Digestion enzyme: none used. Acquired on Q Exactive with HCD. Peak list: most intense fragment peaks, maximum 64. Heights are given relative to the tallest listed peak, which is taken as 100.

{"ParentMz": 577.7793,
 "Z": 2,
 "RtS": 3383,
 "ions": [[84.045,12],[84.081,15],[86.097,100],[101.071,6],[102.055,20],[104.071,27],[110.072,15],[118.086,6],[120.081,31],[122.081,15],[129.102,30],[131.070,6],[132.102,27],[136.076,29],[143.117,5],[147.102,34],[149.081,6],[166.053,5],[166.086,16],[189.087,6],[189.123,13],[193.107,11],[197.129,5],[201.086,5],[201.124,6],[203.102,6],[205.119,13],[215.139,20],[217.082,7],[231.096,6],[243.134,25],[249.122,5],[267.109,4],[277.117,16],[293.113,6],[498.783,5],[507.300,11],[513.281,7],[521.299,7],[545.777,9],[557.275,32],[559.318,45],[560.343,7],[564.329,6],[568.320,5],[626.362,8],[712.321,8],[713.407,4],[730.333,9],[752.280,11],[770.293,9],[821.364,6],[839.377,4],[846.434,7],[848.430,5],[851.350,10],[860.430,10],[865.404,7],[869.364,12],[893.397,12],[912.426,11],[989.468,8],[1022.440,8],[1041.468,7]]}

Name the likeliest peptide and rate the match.
IENRISM(+15.99)EF
Match probability: 0.99

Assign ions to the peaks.
166.086 y1 | 912.426 y7 | 1041.468 y8 | 243.134 b2 | 513.281 b4 | 626.362 b5 | 860.430 b7 | 989.468 b8 | 277.117 y2-H2O | 848.430 y7-CH4SO | 215.139 a2 | 545.777 precursor-CH4SO(2+) | 84.045 imm(E-H2O) | 86.097 imm(L/I) | 102.055 imm(E) | 120.081 imm(F)

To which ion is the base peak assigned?
You are looking at imm(L/I) at m/z 86.097, which corresponds to the immonium ion of leucine or isoleucine.

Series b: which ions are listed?
b2, b4, b5, b7 and b8.

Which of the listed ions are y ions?
y1, y7 and y8.

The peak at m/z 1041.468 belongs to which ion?
The peak at m/z 1041.468 is y8: the last 8 residues (ENRISMEF), charge 1+.